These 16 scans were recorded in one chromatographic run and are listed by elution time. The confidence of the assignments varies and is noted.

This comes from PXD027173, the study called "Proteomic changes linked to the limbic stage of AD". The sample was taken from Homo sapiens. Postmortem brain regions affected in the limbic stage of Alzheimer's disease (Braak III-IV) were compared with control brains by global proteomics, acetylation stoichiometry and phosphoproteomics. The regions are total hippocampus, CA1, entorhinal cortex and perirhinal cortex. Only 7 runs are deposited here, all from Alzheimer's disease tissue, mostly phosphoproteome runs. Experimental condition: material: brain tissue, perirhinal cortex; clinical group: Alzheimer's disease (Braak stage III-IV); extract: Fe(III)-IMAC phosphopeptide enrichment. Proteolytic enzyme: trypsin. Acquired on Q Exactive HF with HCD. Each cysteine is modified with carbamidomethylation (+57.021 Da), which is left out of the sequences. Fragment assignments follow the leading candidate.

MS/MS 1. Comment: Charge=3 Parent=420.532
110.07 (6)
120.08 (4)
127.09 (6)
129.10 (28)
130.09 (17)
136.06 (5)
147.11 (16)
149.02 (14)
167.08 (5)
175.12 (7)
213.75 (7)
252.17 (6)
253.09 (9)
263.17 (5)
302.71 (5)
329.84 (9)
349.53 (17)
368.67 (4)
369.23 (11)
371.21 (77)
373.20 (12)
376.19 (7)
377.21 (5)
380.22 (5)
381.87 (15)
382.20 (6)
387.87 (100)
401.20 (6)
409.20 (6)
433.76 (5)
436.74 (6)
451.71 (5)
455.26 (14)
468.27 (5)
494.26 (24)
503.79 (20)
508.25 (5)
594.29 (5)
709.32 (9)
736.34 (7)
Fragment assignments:
y1 147.11
b2 253.09
b3 409.20
b6 736.34
b6^2+ 368.67
y1-H2O 129.10
y1-NH3 130.09
y7-H3PO4^2+ 377.21
y8-H3PO4^2+ 455.26
b8-H3PO4^2+ 451.71
b9-H3PO4^2+ 508.25
p-H3PO4^3+ 387.87
immonium H 110.07
Plausible peptides:
  DHRPETPS[Phospho]IK (95%)
PTMs: phosphorylation on S8 | Molecular formula: C50H83N16O20P | Intensity explained: 43% | Cleavages seen: 4 of 9 | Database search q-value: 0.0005 | Observed mass: 1258.574 Da | Residues the ladder does not order: D1-H2, P4-T6, P7-I9

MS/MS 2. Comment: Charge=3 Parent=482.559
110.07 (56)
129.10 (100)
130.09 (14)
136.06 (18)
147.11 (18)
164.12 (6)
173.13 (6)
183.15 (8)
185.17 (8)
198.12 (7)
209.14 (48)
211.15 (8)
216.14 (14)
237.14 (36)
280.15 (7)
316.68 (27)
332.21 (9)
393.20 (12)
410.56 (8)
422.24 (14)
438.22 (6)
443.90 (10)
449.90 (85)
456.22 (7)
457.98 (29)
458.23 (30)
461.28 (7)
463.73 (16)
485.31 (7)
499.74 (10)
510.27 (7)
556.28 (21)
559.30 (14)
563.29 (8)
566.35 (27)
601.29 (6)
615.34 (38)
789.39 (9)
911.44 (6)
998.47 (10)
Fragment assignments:
y1 147.11
y3 422.24
y4 559.30
y4^2+ 280.15
y6^2+ 393.20
b2 237.14
y1-H2O 129.10
y1-NH3 130.09
y8-H3PO4 911.44
y8-H3PO4^2+ 456.22
y9-H3PO4 998.47
y9-H3PO4^2+ 499.74
y10-H3PO4^2+ 556.28
b3-H2O 332.21
b6-H3PO4 563.29
b8-H3PO4 789.39
b9-H3PO4^2+ 463.73
b11-H3PO4^2+ 601.29
a2 209.14
p-H3PO4^3+ 449.90
immonium H 110.07
Plausible peptides:
  HVLSGS[Phospho]PEHFQK (98%)
PTMs: phosphorylation on S6 | Molecular formula: C61H93N18O21P | Intensity explained: 65% | Cleavages seen: 5 of 11 | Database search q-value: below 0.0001 | Observed mass: 1444.655 Da | Residues the ladder does not order: H1-V2, L3-S6, P7-E8, F10-Q11

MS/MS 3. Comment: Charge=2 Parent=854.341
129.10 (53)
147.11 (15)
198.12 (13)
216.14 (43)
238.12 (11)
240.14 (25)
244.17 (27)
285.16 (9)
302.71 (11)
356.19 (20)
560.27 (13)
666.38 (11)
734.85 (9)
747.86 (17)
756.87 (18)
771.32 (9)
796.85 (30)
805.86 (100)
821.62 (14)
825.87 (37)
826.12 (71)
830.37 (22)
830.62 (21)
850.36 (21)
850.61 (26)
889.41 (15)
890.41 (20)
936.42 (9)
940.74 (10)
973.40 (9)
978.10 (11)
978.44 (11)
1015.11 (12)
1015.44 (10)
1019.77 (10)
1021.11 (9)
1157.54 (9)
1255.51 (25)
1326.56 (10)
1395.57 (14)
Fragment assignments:
y1 147.11
y7 889.41
b2 216.14
y1-H2O 129.10
b2-H2O 198.12
b3-H3PO4 285.16
b4-H3PO4 356.19
Plausible peptides:
  SKS[Phospho]APTS[Phospho]PCDQEIK (60%)
  S[Phospho]KSAPTS[Phospho]PCDQEIK (10%)
  SKS[Phospho]APT[Phospho]SPCDQEIK (10%)
  SKSAPT[Phospho]S[Phospho]PCDQEIK (5%)
Observed mass: 1706.667 Da

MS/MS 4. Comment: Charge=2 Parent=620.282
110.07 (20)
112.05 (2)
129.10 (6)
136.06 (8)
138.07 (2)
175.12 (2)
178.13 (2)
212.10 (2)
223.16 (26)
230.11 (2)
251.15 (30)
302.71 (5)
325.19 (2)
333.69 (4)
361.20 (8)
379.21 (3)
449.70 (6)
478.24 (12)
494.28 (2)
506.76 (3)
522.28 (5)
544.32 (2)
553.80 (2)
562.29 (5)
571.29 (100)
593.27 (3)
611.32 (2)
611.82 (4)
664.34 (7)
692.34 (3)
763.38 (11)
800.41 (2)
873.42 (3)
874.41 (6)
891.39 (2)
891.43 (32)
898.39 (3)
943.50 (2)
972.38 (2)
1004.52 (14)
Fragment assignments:
y1 175.12
b2 251.15
b3 379.21
b6 664.34
y4-H3PO4 478.24
y5-H3PO4 593.27
y6-H3PO4 692.34
y7-H3PO4 763.38
y8-H3PO4 891.43
y8-NH3 972.38
y9-H3PO4 1004.52
b3-H2O 361.20
a2 223.16
p-H3PO4^2+ 571.29
immonium H 110.07
Plausible peptides:
  HLQAVDYAS[Phospho]R (99%)
PTMs: phosphorylation on S9 | Molecular formula: C50H79N16O19P | Intensity explained: 77% | Cleavages seen: 4 of 9 | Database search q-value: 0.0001 | Observed mass: 1238.549 Da | Residues the ladder does not order: H1-L2, A4-D6, Y7-S9

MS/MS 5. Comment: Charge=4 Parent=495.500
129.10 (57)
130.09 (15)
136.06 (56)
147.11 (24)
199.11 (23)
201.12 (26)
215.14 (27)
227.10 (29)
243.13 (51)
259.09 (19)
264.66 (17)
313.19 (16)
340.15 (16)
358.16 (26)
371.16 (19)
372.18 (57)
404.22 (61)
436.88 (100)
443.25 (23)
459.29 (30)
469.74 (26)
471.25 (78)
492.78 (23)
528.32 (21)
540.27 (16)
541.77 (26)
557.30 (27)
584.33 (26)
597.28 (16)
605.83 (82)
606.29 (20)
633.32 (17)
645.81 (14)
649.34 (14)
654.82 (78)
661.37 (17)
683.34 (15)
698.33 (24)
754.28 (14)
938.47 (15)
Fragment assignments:
y1 147.11
y4 459.29
y8 938.47
y8^2+ 469.74
y10^2+ 541.77
y11^2+ 606.29
y12^2+ 654.82
y12^3+ 436.88
y13^2+ 698.33
b2 243.13
b3 372.18
b4 471.25
b5 584.33
y1-H2O 129.10
y1-NH3 130.09
y5-H3PO4 528.32
y5-H3PO4^2+ 264.66
y10-H3PO4^2+ 492.78
y11-H3PO4^2+ 557.30
y11-H2O^2+ 597.28
y12-H3PO4^2+ 605.83
y12-H2O^2+ 645.81
y13-H3PO4^2+ 649.34
a2 215.14
a4 443.25
internal-PE-CO 199.11
internal-LS 201.12
internal-PE 227.10
internal-EE 259.09
internal-PSK 313.19
internal-EEV-H2O 340.15
internal-EEV 358.16
internal-SPEG 371.16
Plausible peptides:
  IEEVLSPEGSPSKS[Phospho]PSKK (98%)
PTMs: phosphorylation on S14 | Molecular formula: C82H140N21O33P | Intensity explained: 84% | Cleavages seen: 10 of 17 | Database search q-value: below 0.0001 | Observed mass: 1977.971 Da | Residues the ladder does not order: I1-E2, G9-S10, P11-S14, P15-K17

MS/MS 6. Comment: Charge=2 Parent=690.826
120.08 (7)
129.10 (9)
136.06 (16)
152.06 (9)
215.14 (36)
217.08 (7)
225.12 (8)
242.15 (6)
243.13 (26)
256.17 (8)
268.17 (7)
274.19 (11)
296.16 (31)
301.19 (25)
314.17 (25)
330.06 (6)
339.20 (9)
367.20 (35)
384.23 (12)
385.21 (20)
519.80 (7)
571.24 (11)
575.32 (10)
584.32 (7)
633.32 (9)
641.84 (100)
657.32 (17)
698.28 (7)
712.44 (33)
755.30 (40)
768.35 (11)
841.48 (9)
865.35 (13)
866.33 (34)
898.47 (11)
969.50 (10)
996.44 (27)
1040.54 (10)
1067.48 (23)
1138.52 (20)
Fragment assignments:
y3 301.19
y6 698.28
y7 755.30
y9 996.44
y10 1067.48
y11 1138.52
b2 243.13
b3 314.17
b4 385.21
y1-H2O 129.10
y4-H3PO4 384.23
y7-H3PO4 657.32
y8-H2O 865.35
y8-NH3 866.33
y9-H3PO4 898.47
y10-H3PO4 969.50
y11-H3PO4 1040.54
b2-H2O 225.12
b3-H2O 296.16
b4-H2O 367.20
a2 215.14
p-H3PO4^2+ 641.84
internal-SE 217.08
internal-LQ 242.15
internal-LAA 256.17
Plausible peptides:
  ELAALQGSET[Phospho]PGK (95%)
PTMs: phosphorylation on T10 | Molecular formula: C55H94N15O24P | Intensity explained: 78% | Cleavages seen: 6 of 12 | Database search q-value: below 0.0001 | Observed mass: 1379.637 Da | Residues the ladder does not order: E1-L2, L5-Q6, S8-T10, P11-K13

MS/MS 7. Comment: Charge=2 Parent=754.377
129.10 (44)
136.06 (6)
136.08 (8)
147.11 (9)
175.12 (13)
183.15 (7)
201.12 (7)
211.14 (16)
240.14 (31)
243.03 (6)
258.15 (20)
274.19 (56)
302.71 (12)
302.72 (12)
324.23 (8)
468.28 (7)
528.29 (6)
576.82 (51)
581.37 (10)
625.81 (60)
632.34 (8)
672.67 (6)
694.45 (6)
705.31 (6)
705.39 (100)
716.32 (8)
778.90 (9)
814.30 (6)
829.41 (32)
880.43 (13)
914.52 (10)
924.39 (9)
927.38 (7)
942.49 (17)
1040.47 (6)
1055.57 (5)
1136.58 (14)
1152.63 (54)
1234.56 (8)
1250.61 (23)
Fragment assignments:
y1 175.12
y2 274.19
y6 814.30
y7 927.38
y8 1040.47
y10 1250.61
y10^2+ 625.81
b2 258.15
b4 468.28
b5 581.37
b6 694.45
b10 1234.56
y6-H3PO4 716.32
y7-H3PO4 829.41
y8-H3PO4 942.49
y9-H3PO4 1055.57
y9-H3PO4^2+ 528.29
y10-H3PO4 1152.63
y10-H3PO4^2+ 576.82
b2-H2O 240.14
b10-H3PO4 1136.58
p-H3PO4^2+ 705.39
internal-PL-CO 183.15
internal-PL 211.14
internal-PLI 324.23
Plausible peptides:
  KEPLIIS[Phospho]EEDVR (99%)
PTMs: phosphorylation on S7 | Molecular formula: C62H107N16O25P | Intensity explained: 78% | Cleavages seen: 6 of 11 | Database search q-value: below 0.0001 | Observed mass: 1506.739 Da | Residues the ladder does not order: K1-E2, P3-L4, S7-D10

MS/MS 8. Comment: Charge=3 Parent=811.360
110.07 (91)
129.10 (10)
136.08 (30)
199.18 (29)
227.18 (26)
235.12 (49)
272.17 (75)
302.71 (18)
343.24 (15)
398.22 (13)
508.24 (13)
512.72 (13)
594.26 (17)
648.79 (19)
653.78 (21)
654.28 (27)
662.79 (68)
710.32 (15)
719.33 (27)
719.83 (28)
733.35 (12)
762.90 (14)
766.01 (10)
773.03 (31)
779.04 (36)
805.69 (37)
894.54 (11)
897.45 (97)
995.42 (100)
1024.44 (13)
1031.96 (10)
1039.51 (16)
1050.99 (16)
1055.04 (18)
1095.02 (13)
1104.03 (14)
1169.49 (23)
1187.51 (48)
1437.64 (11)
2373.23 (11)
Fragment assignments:
y2 272.17
y9 995.42
b2 235.12
b9 1024.44
b9^2+ 512.72
b10 1187.51
b10^2+ 594.26
b11^2+ 662.79
b12 1437.64
b12^2+ 719.33
y4-H3PO4 398.22
y9-H3PO4 897.45
b10-H2O 1169.49
b11-H2O^2+ 653.78
b12-H2O^2+ 710.32
b19-H3PO4^2+ 1031.96
p-NH3^3+ 805.69
immonium H 110.07
immonium Y 136.08
b11-H2O^2+ isotope 654.28
b12^2+ isotope 719.83
Plausible peptides:
  HPAEEPEYAYHIPSSLDGS[Phospho]PR (90%)
PTMs: phosphorylation on S19 | Molecular formula: C104H151N28O38P | Intensity explained: 71% | Cleavages seen: 6 of 20 | Observed mass: 2431.058 Da | Residues the ladder does not order: H1-P2, A3-A9, P13-S19, P20-R21

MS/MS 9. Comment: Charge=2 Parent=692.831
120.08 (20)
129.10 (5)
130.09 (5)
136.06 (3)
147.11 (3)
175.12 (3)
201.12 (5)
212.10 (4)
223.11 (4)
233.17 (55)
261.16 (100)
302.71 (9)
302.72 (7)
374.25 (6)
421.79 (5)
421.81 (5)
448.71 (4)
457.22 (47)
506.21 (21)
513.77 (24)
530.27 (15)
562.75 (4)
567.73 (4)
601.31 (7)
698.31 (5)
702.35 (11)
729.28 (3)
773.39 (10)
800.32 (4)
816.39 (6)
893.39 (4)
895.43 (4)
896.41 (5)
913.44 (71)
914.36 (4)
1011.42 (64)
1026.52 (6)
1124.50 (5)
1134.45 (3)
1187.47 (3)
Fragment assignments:
y1 147.11
y6 729.28
y7 800.32
y8 914.36
y9 1011.42
y9^2+ 506.21
y10 1124.50
y10^2+ 562.75
b2 261.16
b3 374.25
y1-H2O 129.10
y1-NH3 130.09
y8-H3PO4 816.39
y9-H3PO4 913.44
y9-H3PO4^2+ 457.22
y10-H3PO4 1026.52
y10-H3PO4^2+ 513.77
a2 233.17
internal-PN 212.10
immonium F 120.08
Plausible peptides:
  FLIPNASQAES[Phospho]K (70%)
  FLIPNAS[Phospho]QAESK (25%)
Observed mass: 1383.647 Da

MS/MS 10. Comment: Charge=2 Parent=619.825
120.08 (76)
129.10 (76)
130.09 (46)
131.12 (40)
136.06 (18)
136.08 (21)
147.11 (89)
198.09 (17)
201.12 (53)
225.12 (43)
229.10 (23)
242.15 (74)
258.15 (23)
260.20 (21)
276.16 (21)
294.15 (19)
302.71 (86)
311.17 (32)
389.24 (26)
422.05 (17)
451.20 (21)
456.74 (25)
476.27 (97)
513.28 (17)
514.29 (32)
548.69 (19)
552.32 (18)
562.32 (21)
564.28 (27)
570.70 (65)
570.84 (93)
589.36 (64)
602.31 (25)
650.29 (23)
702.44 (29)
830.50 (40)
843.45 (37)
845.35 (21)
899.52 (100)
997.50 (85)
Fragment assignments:
y1 147.11
y2 276.16
y3 389.24
y4 476.27
y5 589.36
y6 702.44
y7 830.50
y8 997.50
b2 242.15
b5 650.29
y1-H2O 129.10
y1-NH3 130.09
y2-H2O 258.15
y8-H3PO4 899.52
y9-H3PO4^2+ 514.29
b2-NH3 225.12
b3-H3PO4 311.17
b5-H3PO4 552.32
p-H3PO4^2+ 570.84
internal-LS 201.12
Plausible peptides:
  LQS[Phospho]QLLSIEK (65%)
  LQS[Phospho]QLLSLEK (35%)
Observed mass: 1237.635 Da

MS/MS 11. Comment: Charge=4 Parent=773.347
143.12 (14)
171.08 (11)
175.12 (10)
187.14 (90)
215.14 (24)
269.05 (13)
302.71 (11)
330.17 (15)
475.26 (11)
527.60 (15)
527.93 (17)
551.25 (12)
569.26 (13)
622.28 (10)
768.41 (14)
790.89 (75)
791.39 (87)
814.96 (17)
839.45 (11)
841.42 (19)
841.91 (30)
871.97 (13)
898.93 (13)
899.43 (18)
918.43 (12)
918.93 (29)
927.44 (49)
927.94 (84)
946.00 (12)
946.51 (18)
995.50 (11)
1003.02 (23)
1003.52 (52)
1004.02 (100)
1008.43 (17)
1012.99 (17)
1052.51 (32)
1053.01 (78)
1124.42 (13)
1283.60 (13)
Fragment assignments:
y1 175.12
y4 475.26
y7 768.41
y8 839.45
y12 1283.60
y15^2+ 790.89
y15^3+ 527.60
y16^2+ 841.42
y17^2+ 898.93
y18^2+ 927.44
b2 269.05
b11 1124.42
y18-H2O^2+ 918.43
y18-NH3^2+ 918.93
b2-H3PO4 171.08
b6-H3PO4 569.26
internal-SLE 330.17
y15^3+ isotope 527.93
y15^2+ isotope 791.39
y16^2+ isotope 841.91
y17^2+ isotope 899.43
y18^2+ isotope 927.94
Plausible peptides:
  ST[Phospho]PTAEAEEAGIGDTPSLEDEAAGHVTQAR (50%)
  S[Phospho]TPTAEAEEAGIGDTPSLEDEAAGHVTQAR (35%)
Observed mass: 3089.359 Da

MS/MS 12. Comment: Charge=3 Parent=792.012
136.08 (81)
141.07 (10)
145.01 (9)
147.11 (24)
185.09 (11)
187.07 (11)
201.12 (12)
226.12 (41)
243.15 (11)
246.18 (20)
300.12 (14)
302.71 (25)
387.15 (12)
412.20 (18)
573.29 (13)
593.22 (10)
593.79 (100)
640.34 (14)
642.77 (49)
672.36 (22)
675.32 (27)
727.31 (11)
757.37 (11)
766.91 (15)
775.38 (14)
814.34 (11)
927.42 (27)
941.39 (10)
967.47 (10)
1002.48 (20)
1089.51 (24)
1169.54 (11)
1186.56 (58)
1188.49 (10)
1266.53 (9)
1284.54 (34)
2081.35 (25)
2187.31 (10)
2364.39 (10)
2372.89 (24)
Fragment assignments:
y1 147.11
y2 246.18
y11 1284.54
y11^2+ 642.77
b2 187.07
b6 727.31
b7 814.34
b8 927.42
y5-H3PO4 573.29
y6-H3PO4 672.36
y9-H3PO4 1002.48
y10-H3PO4 1089.51
y11-H3PO4 1186.56
y11-H2O 1266.53
y11-H3PO4^2+ 593.79
y12-H3PO4^2+ 675.32
y14-H3PO4^2+ 775.38
b10-H2O 1169.54
internal-PS 185.09
internal-SL 201.12
internal-PQ 226.12
internal-PSD 300.12
internal-PSDS 387.15
internal-PQW 412.20
immonium Y 136.08
Plausible peptides:
  ADEPQWSLYPSDSQVS[Phospho]EEVK (99%)
PTMs: phosphorylation on S16 | Molecular formula: C100H149N24O41P | Intensity explained: 77% | Cleavages seen: 7 of 19 | Observed mass: 2373.014 Da | Residues the ladder does not order: A1-D2, E3-W6, P10-E18

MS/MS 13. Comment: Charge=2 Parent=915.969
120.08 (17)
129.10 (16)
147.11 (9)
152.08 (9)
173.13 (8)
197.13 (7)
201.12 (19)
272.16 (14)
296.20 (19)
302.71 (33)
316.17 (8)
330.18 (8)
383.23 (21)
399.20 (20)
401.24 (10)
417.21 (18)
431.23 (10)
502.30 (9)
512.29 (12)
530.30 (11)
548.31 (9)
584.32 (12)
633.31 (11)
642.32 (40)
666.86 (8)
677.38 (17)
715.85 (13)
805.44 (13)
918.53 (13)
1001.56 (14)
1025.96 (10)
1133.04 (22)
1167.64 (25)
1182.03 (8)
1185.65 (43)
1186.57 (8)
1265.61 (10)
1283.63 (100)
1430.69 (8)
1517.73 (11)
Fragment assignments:
y1 147.11
y7 677.38
y8 805.44
y9 918.53
y11 1186.57
y12 1283.63
y12^2+ 642.32
y13 1430.69
y13^2+ 715.85
y14 1517.73
b2 201.12
b4 401.24
b5 548.31
y1-H2O 129.10
y10-H3PO4 1001.56
y12-H3PO4 1185.65
y12-H2O 1265.61
y12-H2O^2+ 633.31
y13-H3PO4^2+ 666.86
b3-H2O 296.20
b4-H2O 383.23
b5-H2O 530.30
a2 173.13
internal-GTL 272.16
immonium F 120.08
Plausible peptides:
  VTLSFPST[Phospho]LQTGTGTLK (85%)
  VTLSFPS[Phospho]TLQTGTGTLK (10%)
PTMs: phosphorylation on T8 | Molecular formula: C78H132N19O29P | Intensity explained: 69% | Cleavages seen: 9 of 16 | Observed mass: 1829.923 Da | Residues the ladder does not order: V1-T2, S7-T8, T11-L16

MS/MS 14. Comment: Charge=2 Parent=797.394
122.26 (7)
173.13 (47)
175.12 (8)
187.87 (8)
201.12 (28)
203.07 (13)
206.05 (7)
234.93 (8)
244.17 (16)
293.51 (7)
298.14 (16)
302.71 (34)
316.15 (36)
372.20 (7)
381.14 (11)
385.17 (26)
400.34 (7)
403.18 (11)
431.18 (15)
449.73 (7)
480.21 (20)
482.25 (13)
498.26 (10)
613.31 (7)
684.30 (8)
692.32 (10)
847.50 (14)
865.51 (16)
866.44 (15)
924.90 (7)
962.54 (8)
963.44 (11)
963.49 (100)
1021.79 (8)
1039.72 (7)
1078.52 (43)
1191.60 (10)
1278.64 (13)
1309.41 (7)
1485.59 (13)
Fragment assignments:
y2 244.17
y8 866.44
y9 963.49
y9^2+ 482.25
y10 1078.52
y11 1191.60
y12 1278.64
b2 201.12
b3 316.15
b4 403.18
y9-H3PO4 865.51
b3-H2O 298.14
b4-H2O 385.17
b5-H2O 498.26
a2 173.13
internal-DS 203.07
internal-DSLD 431.18
Plausible peptides:
  SLDSLDPAGLLTS[Phospho]PK (90%)
  SLDSLDPAGLLT[Phospho]SPK (10%)
PTMs: phosphorylation on S13 | Molecular formula: C66H113N16O27P | Intensity explained: 65% | Cleavages seen: 7 of 14 | Observed mass: 1592.773 Da | Residues the ladder does not order: S1-L2, A8-S13, P14-K15

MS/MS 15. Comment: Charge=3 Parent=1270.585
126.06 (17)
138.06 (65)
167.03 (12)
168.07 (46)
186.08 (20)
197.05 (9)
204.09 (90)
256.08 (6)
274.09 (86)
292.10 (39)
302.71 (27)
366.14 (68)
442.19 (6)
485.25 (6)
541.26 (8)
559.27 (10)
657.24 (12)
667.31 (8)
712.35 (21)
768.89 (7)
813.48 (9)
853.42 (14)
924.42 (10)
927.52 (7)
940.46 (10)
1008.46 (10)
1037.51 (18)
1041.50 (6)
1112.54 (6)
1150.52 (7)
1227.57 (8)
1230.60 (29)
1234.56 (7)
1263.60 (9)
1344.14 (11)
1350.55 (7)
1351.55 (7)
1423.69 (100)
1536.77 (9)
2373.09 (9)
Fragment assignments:
y3 485.25
y7 853.42
y8 940.46
y9 1041.50
y10 1112.54
y11 1227.57
y13 1423.69
y13^2+ 712.35
y14 1536.77
y14^2+ 768.89
y22^2+ 1230.60
b6 559.27
b13 1350.55
b5-H2O 442.19
b6-H2O 541.26
internal-PPSQEQ 667.31
b13 isotope 1351.55
Plausible peptides:
  EASTAVST[Phospho]PEAPEPPSQEQWAIPVDATSPVGDFYR (55%)
  EASTAVS[Phospho]TPEAPEPPSQEQWAIPVDATSPVGDFYR (30%)
Observed mass: 3808.733 Da

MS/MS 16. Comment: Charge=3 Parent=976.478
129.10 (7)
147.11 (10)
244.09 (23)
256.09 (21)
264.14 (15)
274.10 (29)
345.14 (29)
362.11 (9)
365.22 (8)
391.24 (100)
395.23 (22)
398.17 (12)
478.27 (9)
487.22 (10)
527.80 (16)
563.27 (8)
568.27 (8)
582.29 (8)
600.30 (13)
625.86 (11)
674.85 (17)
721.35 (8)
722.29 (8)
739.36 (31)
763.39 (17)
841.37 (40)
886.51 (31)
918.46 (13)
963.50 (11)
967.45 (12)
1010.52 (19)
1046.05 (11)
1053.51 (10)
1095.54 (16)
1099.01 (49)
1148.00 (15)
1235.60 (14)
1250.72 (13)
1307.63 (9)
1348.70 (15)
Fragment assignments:
y1 147.11
y3 391.24
y7^2+ 395.23
y8 886.51
y9 1053.51
y12 1348.70
y12^2+ 674.85
b3 274.10
b4 345.14
b8 739.36
y1-H2O 129.10
y9-H3PO4^2+ 478.27
y10-H3PO4^2+ 527.80
y10-NH3^2+ 568.27
y12-H3PO4 1250.72
y12-H3PO4^2+ 625.86
y21-H3PO4^2+ 1046.05
b3-H2O 256.09
b8-H2O 721.35
internal-GAD 244.09
internal-S[Phospho]PP 362.11
internal-PIPG 365.22
Plausible peptides:
  DSAAPSPIPGADNLSADPVVS[Phospho]PPTSIPFK (90%)
PTMs: phosphorylation on S21 | Molecular formula: C127H200N31O46P | Intensity explained: 60% | Cleavages seen: 9 of 28 | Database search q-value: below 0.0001 | Observed mass: 2926.412 Da | Residues the ladder does not order: D1-A3, P5-I8, P9-D17, P18-V20, P23-I26, P27-F28